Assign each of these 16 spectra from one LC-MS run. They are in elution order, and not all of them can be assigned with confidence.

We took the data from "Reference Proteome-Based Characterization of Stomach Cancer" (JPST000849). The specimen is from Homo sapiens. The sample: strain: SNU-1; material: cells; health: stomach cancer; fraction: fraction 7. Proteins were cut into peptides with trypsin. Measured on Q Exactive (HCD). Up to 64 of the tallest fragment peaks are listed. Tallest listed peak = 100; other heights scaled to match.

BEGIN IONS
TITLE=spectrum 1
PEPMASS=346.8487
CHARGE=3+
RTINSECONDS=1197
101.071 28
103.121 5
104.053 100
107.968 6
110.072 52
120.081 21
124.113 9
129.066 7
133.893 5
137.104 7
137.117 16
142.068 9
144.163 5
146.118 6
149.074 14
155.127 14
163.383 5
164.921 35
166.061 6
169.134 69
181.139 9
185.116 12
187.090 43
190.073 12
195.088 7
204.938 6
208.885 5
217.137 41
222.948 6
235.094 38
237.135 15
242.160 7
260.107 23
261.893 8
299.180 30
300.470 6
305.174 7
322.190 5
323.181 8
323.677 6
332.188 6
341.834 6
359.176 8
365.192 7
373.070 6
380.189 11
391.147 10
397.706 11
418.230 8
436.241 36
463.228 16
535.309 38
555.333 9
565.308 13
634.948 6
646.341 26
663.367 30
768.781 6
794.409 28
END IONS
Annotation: 155.127 [y1 +K[Label:13C(6)15N(2)]], 242.160 [y2 +S], 299.180 [y3 +G], 436.241 [y4 +H], 535.309 [y5 +V], 663.367 [y6 +Q], 332.188 [y6++], 794.409 [y7 +M], 397.706 [y7++], 463.228 [y8++ +M], 137.117 [y1-H2O], 418.230 [y4-H2O], 646.341 [y6-NH3], 323.181 [y6-H2O++], 323.677 [y6-NH3++], 217.137 [a2], 195.088 [int HG], 237.135 [int VH], 260.107 [int MQ], 359.176 [int MQV], 365.192 [int QVH], 391.147 [int MMQ], 101.071 [imm(Q)], 104.053 [imm(M)], 110.072 [imm(H)]
Peptide candidates: {"IMMQVHGSK[Label:13C(6)15N(2)]": 0.99}

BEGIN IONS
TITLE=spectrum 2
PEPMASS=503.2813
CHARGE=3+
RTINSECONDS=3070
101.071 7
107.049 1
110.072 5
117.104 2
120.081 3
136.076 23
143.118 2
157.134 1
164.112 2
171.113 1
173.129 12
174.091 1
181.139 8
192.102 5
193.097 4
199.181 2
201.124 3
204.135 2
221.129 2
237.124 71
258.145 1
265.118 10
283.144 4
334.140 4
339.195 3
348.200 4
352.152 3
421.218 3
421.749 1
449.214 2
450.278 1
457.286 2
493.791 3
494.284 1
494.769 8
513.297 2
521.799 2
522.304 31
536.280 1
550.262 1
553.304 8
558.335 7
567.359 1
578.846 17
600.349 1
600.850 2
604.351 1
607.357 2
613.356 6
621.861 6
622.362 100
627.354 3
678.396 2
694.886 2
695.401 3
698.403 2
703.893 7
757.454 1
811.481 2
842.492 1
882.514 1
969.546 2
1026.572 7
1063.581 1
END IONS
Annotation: 181.139 [y1 +R[Label:13C(6)]], 553.304 [y5], 450.278 [y8++ +ALR[Label:13C(6)]], 493.791 [y9++ +S], 522.304 [y10++ +G], 578.846 [y11++ +L], 622.362 [y12++ +S], 703.893 [y13++ +Y], 265.118 [b2 +TY], 352.152 [b3 +S], 164.112 [y1-NH3], 536.280 [y5-NH3], 698.403 [y6-NH3], 811.481 [y7-NH3], 882.514 [y8-NH3], 969.546 [y9-NH3], 1026.572 [y10-NH3], 513.297 [y10-H2O++], 613.356 [y12-H2O++], 694.886 [y13-H2O++], 334.140 [b3-H2O], 237.124 [a2], 143.118 [int LG-CO], 171.113 [int LG], 173.129 [int SL-CO], 201.124 [int SL], 258.145 [int SLG], 136.076 [imm(Y)]
Peptide candidates: {"TYSLGSALR[Label:13C(6)]PSTSR[Label:13C(6)]": 0.99}

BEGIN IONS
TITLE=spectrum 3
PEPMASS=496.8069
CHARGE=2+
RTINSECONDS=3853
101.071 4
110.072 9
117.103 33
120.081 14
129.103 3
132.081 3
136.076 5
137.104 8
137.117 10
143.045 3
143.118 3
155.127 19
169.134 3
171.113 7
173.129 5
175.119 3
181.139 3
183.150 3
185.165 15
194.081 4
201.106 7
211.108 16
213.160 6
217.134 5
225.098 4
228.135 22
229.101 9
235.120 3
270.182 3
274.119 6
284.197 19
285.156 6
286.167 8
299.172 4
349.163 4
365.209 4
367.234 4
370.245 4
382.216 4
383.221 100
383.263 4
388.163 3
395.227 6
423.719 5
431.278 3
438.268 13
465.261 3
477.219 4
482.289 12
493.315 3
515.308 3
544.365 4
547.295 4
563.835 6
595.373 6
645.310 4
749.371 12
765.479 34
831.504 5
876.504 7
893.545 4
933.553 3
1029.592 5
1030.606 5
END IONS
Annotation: 155.127 [y1 +K[Label:13C(6)15N(2)]], 286.167 [y2 +M], 383.221 [y3 +P], 482.289 [y4 +V], 595.373 [y5 +L], 765.479 [y7 +GL], 893.545 [y8 +Q], 228.135 [b2 +VQ], 285.156 [b3 +G], 137.117 [y1-H2O], 365.209 [y3-H2O], 465.261 [y4-NH3], 876.504 [y8-NH3], 211.108 [b2-NH3], 493.315 [b5-H2O], 143.118 [int GL-CO], 171.113 [int GL], 185.165 [int LV-CO], 201.106 [int PM-CO], 213.160 [int LV], 229.101 [int PM], 284.197 [int GLL], 299.172 [int QGL], 383.263 [int GLLV], 101.071 [imm(Q)]
Peptide candidates: {"VQGLLVPMK[Label:13C(6)15N(2)]": 0.99}

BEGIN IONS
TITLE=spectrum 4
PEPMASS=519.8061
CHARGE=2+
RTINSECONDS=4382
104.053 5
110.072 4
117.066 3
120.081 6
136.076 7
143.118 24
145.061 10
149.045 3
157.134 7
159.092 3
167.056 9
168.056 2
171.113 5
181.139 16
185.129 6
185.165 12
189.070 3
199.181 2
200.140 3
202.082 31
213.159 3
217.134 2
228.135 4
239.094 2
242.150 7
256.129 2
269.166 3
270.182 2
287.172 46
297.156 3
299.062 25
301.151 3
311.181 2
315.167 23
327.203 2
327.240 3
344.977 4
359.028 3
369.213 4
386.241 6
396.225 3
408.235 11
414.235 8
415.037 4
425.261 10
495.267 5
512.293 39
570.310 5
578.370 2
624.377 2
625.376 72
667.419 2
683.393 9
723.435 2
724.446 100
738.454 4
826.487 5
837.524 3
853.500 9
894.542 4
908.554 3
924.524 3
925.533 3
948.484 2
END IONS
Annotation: 181.139 [y1 +R[Label:13C(6)]], 425.261 [y3 +PF], 512.293 [y4 +S], 625.376 [y5 +I], 724.446 [y6 +V], 837.524 [y7 +I], 145.061 [b2 +SG], 202.082 [b3 +G], 315.167 [b4 +I], 414.235 [b5 +V], 311.181 [y2-NH3], 408.235 [y3-NH3], 495.267 [y4-NH3], 297.156 [b4-H2O], 396.225 [b5-H2O], 117.066 [a2], 287.172 [a4], 386.241 [a5], 143.118 [int GI-CO], 171.113 [int GI], 185.165 [int IV-CO], 213.159 [int IV], 228.135 [int GGI], 270.182 [int GIV], 327.203 [int GGIV], 120.081 [imm(F)]
Peptide candidates: {"SGGIVISPFR[Label:13C(6)]": 0.99}

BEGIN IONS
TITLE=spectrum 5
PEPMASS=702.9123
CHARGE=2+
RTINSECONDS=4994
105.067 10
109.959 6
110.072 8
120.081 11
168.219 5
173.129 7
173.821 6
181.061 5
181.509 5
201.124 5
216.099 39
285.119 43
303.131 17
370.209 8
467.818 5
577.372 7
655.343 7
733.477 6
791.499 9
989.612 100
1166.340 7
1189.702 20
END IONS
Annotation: 577.372 [y5], 791.499 [y7 +TL], 989.612 [y9 +PT], 1189.702 [y11 +SL], 216.099 [b2 +SQ], 303.131 [b3 +S], 285.119 [b3-H2O], 173.129 [int SL-CO], 201.124 [int SL]
Peptide candidates: {"SQSLPTTLLSPVR[Label:13C(6)]": 0.90}

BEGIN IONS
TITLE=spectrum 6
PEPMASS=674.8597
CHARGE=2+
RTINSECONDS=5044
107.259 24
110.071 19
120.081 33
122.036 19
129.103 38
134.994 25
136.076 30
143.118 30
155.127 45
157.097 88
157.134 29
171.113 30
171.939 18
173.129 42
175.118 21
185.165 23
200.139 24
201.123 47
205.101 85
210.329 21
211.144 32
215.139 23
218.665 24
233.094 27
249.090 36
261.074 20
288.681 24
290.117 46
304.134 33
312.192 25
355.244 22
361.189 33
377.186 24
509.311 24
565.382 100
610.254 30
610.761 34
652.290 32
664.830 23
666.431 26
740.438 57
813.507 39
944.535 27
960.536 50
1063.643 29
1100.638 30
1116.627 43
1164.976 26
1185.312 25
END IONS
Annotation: 155.127 [y1 +K[Label:13C(6)15N(2)]], 355.244 [y3 +TV], 565.382 [y5 +PL], 666.431 [y6 +T], 813.507 [y7 +F], 960.536 [y8 +M[Oxidation]], 1116.627 [y10 +GV], 233.094 [b2 +TM], 290.117 [b3 +G], 205.101 [a2], 304.134 [int GVM[Oxidation]], 312.192 [int TPL], 120.081 [imm(F)]
Peptide candidates: {"TMGVM[Oxidation]FTPLTVK[Label:13C(6)15N(2)]": 0.99}

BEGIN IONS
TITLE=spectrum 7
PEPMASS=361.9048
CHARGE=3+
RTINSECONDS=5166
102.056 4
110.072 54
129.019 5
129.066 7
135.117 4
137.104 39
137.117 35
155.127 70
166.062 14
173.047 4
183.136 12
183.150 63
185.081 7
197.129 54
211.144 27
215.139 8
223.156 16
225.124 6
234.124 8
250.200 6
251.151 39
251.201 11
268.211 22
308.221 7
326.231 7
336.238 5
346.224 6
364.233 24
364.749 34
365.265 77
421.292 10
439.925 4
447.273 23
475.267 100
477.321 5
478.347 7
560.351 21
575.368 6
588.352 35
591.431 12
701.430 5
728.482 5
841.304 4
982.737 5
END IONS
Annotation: 155.127 [y1 +K[Label:13C(6)15N(2)]], 268.211 [y2 +I], 365.265 [y3 +P], 183.136 [y3++], 478.347 [y4 +L], 591.431 [y5 +L], 728.482 [y6 +H], 364.749 [y6++], 421.292 [y7++ +I], 137.117 [y1-H2O], 250.200 [y2-H2O], 225.124 [b2-H2O], 475.267 [b4-H2O], 588.352 [b5-H2O], 701.430 [b6-H2O], 102.056 [a1], 215.139 [a2], 183.150 [int LP-CO], 211.144 [int LP], 223.156 [int IH-CO], 251.151 [int IH], 364.233 [int LIH], 477.321 [int LIHL], 110.072 [imm(H)]
Peptide candidates: {"ELIHLLPIK[Label:13C(6)15N(2)]": 0.99}

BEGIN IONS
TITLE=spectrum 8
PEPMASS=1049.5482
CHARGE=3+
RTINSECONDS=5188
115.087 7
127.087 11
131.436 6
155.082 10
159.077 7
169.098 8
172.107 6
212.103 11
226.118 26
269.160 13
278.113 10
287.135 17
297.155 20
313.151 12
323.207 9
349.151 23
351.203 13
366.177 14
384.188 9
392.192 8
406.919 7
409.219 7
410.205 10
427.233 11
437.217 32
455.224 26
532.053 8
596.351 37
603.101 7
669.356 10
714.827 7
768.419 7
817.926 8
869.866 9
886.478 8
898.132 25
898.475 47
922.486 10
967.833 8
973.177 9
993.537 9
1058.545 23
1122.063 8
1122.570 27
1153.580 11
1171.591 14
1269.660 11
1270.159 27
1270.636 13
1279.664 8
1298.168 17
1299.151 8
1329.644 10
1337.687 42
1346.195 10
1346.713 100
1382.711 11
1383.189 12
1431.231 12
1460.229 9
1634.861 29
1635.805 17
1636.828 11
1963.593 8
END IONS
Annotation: 596.351 [y6], 898.475 [y9 +NST], 1153.580 [y12 +PTG], 1337.687 [y14 +PS], 669.356 [y14++], 1634.861 [y17 +PSL], 817.926 [y17++], 1122.063 [y23++], 1171.591 [y24++ +V], 1269.660 [y26++ +PV], 1298.168 [y27++ +G], 1346.713 [y28++ +P], 973.177 [y31+++ +GPA], 159.077 [b2 +AS], 287.135 [b4 +AG], 384.188 [b5 +P], 455.224 [b6 +A], 212.103 [b3-H2O], 366.177 [b5-H2O], 437.217 [b6-H2O], 886.478 [b11-H2O], 1058.545 [b13-H2O], 427.233 [a6], 127.087 [int GP-CO], 155.082 [int GP], 169.098 [int PA], 226.118 [int AGP], 297.155 [int AGPA], 313.151 [int SAGP], 351.203 [int PGPV], 1270.159 [y26++ M+1]
Peptide candidates: {"ASAGPAPGPVVTAEGLHPSLPSPTGNSTPLGSSK[Label:13C(6)15N(2)]": 0.90}

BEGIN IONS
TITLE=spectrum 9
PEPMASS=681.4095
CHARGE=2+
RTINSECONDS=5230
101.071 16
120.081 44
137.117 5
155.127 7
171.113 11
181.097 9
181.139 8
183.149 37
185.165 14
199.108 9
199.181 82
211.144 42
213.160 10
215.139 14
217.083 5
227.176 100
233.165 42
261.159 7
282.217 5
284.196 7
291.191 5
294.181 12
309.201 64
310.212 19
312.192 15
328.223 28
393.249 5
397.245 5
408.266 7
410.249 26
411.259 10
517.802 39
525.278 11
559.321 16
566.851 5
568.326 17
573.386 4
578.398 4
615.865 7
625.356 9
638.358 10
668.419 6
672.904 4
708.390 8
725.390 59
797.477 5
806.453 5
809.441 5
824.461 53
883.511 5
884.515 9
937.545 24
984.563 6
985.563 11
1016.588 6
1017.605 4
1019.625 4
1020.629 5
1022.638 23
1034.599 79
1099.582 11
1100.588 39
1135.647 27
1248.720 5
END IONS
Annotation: 155.127 [y1 +K[Label:13C(6)15N(2)]], 309.201 [y3 +PG], 410.249 [y4 +T], 525.278 [y5 +D], 638.358 [y6 +L], 725.390 [y7 +S], 824.461 [y8 +V], 937.545 [y9 +L], 1034.599 [y10 +P], 517.802 [y10++], 1135.647 [y11 +T], 568.326 [y11++], 1248.720 [y12 +L], 227.176 [b2 +IL], 328.223 [b3 +T], 137.117 [y1-H2O], 291.191 [y3-H2O], 806.453 [y8-H2O], 1016.588 [y10-H2O], 559.321 [y11-H2O++], 615.865 [y12-H2O++], 310.212 [b3-H2O], 199.181 [a2], 171.113 [int TP-CO], 181.097 [int TP-H2O], 183.149 [int PL-CO], 185.165 [int LV-CO], 199.108 [int TP], 211.144 [int PL], 213.160 [int LV], 215.139 [int LT], 217.083 [int DT], 294.181 [int LTP-H2O], 312.192 [int LTP], 397.245 [int PLVS], 411.259 [int TPLV], 625.356 [int PLVSLD]
Peptide candidates: {"ILTPLVSLDTPGK[Label:13C(6)15N(2)]": 0.99}

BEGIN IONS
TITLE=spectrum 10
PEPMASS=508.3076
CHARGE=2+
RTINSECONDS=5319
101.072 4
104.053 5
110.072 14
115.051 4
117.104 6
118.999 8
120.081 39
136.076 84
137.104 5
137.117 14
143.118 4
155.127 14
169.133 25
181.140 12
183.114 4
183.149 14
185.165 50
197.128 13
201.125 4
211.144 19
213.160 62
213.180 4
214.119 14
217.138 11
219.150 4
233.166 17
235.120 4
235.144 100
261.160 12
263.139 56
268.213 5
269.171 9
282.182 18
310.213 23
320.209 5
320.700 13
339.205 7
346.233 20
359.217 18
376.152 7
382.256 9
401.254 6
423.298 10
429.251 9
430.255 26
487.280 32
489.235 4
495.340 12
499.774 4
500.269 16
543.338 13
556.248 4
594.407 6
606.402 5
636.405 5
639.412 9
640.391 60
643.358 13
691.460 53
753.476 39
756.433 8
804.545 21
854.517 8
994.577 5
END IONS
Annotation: 155.127 [y1 +K[Label:13C(6)15N(2)]], 359.217 [y3 +FG], 430.255 [y4 +A], 543.338 [y5 +L], 640.391 [y6 +P], 320.700 [y6++], 753.476 [y7 +L], 263.139 [b2 +YV], 137.117 [y1-H2O], 235.144 [a2], 183.149 [int LP-CO], 185.165 [int VL-CO], 211.144 [int LP], 213.160 [int VL], 282.182 [int PLA], 310.213 [int VLP], 423.298 [int VLPL], 429.251 [int PLAF], 120.081 [imm(F)], 136.076 [imm(Y)]
Peptide candidates: {"YVLPLAFGK[Label:13C(6)15N(2)]": 0.99}

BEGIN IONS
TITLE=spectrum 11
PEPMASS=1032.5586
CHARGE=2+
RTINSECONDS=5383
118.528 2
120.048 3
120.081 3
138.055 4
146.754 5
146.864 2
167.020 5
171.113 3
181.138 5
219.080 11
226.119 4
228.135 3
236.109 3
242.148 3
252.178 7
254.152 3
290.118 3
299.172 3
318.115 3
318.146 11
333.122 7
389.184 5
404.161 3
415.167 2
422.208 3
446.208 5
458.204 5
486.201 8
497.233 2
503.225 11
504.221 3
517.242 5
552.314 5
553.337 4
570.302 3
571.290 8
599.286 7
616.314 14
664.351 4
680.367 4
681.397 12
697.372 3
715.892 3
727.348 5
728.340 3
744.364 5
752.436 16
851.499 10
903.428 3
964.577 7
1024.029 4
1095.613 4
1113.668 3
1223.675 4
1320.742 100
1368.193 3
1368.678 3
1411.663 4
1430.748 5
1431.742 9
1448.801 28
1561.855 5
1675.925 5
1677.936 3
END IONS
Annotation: 181.138 [y1 +R[Label:13C(6)]], 252.178 [y2 +A], 553.337 [y5 +TSI], 681.397 [y7 +GA], 752.436 [y8 +A], 851.499 [y9 +V], 964.577 [y10 +L], 1095.613 [y11 +M], 1223.675 [y12 +Q], 1320.742 [y13 +P], 1448.801 [y14 +Q], 1561.855 [y15 +I], 1675.925 [y16 +N], 171.113 [b2 +VA], 318.146 [b3 +M[Oxidation]], 389.184 [b4 +A], 503.225 [b5 +N], 616.314 [b6 +I], 744.364 [b7 +Q], 715.892 [y14-H2O++], 486.201 [b5-NH3], 552.314 [b6-CH4SO], 599.286 [b6-NH3], 680.367 [b7-CH4SO], 727.348 [b7-NH3], 1024.029 [parent-NH3++], 219.080 [int AM[Oxidation]], 226.119 [int QP], 228.135 [int NI], 242.148 [int IQ], 290.118 [int AM[Oxidation]A], 299.172 [int ANI], 333.122 [int M[Oxidation]AN], 404.161 [int AM[Oxidation]AN], 446.208 [int M[Oxidation]ANI]
Peptide candidates: {"VAM[Oxidation]ANIQPQMLVAGATSIAR[Label:13C(6)]": 0.99}

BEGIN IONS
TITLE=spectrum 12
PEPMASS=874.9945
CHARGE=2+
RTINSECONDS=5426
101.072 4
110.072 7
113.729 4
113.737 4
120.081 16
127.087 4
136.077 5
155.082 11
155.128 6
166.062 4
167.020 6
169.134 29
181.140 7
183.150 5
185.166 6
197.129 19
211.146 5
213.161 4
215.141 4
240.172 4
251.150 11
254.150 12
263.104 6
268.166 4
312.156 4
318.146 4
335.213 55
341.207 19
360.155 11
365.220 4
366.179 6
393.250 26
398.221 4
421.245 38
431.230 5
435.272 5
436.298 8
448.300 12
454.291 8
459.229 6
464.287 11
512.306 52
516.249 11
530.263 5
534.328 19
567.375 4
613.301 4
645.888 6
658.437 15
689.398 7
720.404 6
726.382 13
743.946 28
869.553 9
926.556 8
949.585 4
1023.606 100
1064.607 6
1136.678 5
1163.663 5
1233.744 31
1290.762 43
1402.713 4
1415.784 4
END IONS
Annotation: 181.140 [y1 +R[Label:13C(6)]], 335.213 [y3 +PG], 448.300 [y4 +L], 658.437 [y6 +PI], 435.272 [y8++ +PN], 926.556 [y9 +G], 1023.606 [y10 +P], 512.306 [y10++], 1136.678 [y11 +L], 1233.744 [y12 +P], 1290.762 [y13 +G], 645.888 [y13++], 743.946 [y15++ +PV], 263.104 [b2 +FD], 360.155 [b3 +P], 459.229 [b4 +V], 516.249 [b5 +G], 613.301 [b6 +P], 726.382 [b7 +L], 431.230 [a4], 127.087 [int GP-CO], 155.082 [int GP], 169.134 [int PV-CO], 183.150 [int PL-CO], 197.129 [int PV], 211.146 [int PL], 254.150 [int PVG], 268.166 [int GPL], 312.156 [int DPV], 365.220 [int GPLP], 366.179 [int PGPN], 464.287 [int PVGPL], 120.081 [imm(F)]
Peptide candidates: {"FDPVGPLPGPNPILPGR[Label:13C(6)]": 0.99}

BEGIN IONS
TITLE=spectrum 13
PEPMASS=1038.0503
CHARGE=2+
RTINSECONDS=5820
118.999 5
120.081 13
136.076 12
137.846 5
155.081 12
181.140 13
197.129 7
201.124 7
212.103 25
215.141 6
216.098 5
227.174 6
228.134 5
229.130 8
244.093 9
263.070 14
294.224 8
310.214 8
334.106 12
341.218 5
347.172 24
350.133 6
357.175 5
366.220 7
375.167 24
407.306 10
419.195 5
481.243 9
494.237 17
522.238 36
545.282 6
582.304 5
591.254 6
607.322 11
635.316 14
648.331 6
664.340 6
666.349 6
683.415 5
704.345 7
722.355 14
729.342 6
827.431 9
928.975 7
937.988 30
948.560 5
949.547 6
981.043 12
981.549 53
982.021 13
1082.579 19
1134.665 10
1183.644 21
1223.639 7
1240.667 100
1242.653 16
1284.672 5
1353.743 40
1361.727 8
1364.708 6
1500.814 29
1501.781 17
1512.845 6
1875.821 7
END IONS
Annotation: 181.140 [y1 +R[Label:13C(6)]], 294.224 [y2 +I], 407.306 [y3 +L], 683.415 [y5 +FE], 981.549 [y8 +PNS], 1082.579 [y9 +T], 1183.644 [y10 +T], 1240.667 [y11 +G], 1353.743 [y12 +I], 1500.814 [y13 +F], 937.988 [y17++], 201.124 [b2 +LS], 722.355 [b7], 1223.639 [y11-NH3], 928.975 [y17-H2O++], 704.345 [b7-H2O], 155.081 [int PG], 212.103 [int PN], 227.174 [int LI], 357.175 [int GTTP], 375.167 [int PGGY], 481.243 [int GYFI], 522.238 [int PGGYF], 635.316 [int PGGYFI], 120.081 [imm(F)], 136.076 [imm(Y)]
Peptide candidates: {"LSPGGYFIGTTPNSFELIR[Label:13C(6)]": 0.99}

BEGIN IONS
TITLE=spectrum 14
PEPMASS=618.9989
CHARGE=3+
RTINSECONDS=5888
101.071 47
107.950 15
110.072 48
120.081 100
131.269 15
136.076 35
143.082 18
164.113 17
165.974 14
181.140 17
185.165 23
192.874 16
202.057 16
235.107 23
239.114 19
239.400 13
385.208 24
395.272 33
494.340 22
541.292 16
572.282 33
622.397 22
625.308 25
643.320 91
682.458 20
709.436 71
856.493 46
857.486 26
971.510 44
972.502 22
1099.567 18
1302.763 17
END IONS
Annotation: 181.140 [y1 +R[Label:13C(6)]], 395.272 [y3 +TL], 494.340 [y4 +V], 622.397 [y5 +Q], 709.436 [y6 +S], 856.493 [y7 +F], 239.114 [b2 +HT], 572.282 [b5 +VYA], 643.320 [b6 +A], 164.113 [y1-NH3], 541.292 [y9-H2O++], 625.308 [b6-H2O], 143.082 [int AA], 235.107 [int YA], 101.071 [imm(Q)], 110.072 [imm(H)], 120.081 [imm(F)], 136.076 [imm(Y)]
Peptide candidates: {"HTVYAALQDFSQVTLR[Label:13C(6)]": 0.99}

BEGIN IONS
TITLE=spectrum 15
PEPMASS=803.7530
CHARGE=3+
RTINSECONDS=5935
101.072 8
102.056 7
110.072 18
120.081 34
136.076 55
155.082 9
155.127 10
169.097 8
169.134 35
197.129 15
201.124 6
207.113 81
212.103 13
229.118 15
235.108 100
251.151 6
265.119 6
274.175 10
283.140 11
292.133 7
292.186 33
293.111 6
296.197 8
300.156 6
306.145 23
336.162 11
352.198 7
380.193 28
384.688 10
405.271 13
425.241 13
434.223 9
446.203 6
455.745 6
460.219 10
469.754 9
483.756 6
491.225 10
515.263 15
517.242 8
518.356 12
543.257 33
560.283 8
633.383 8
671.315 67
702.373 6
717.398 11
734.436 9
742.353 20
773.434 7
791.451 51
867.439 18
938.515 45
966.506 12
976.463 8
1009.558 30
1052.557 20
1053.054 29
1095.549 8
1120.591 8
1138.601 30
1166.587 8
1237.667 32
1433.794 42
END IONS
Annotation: 155.127 [y1 +K[Label:13C(6)15N(2)]], 292.186 [y2 +H], 405.271 [y3 +L], 518.356 [y4 +I], 633.383 [y5 +D], 734.436 [y6 +T], 791.451 [y7 +G], 938.515 [y8 +F], 1009.558 [y9 +A], 1138.601 [y10 +E], 1237.667 [y11 +V], 1433.794 [y13 +PV], 717.398 [y13++], 1052.557 [y20++], 235.108 [b2 +AY], 306.145 [b3 +A], 460.219 [b5 +PG], 517.242 [b6 +G], 976.463 [b10], 274.175 [y2-H2O], 773.434 [y7-H2O], 1120.591 [y10-H2O], 966.506 [y18-H2O++], 207.113 [a2], 155.082 [int PG], 169.097 [int AP], 169.134 [int PV-CO], 197.129 [int PV], 201.124 [int VE-CO], 212.103 [int PGG], 229.118 [int VE], 251.151 [int LH], 283.140 [int APGG], 296.197 [int PVV], 300.156 [int VEA], 380.193 [int PGGPA], 425.241 [int PVVE], 543.257 [int PGGPAY], 101.072 [imm(Q)], 102.056 [imm(E)], 110.072 [imm(H)], 120.081 [imm(F)], 136.076 [imm(Y)], 1053.054 [y20++ M+1]
Peptide candidates: {"AYAPGGPAYQPVVEAFGTDILHK[Label:13C(6)15N(2)]": 0.99}

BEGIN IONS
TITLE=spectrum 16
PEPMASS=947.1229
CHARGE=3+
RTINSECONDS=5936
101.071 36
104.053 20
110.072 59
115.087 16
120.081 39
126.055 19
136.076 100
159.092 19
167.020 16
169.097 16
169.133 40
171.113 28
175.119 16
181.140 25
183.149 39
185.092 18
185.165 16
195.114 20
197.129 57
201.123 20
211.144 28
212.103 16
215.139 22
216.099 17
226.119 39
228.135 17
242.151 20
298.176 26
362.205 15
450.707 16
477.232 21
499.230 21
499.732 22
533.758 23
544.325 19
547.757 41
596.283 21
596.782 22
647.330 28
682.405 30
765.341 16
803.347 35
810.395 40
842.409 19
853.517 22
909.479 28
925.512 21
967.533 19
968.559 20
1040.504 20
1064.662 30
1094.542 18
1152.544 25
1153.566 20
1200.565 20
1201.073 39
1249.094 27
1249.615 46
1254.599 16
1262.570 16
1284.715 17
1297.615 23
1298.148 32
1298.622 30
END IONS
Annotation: none made
Peptide candidates: unknown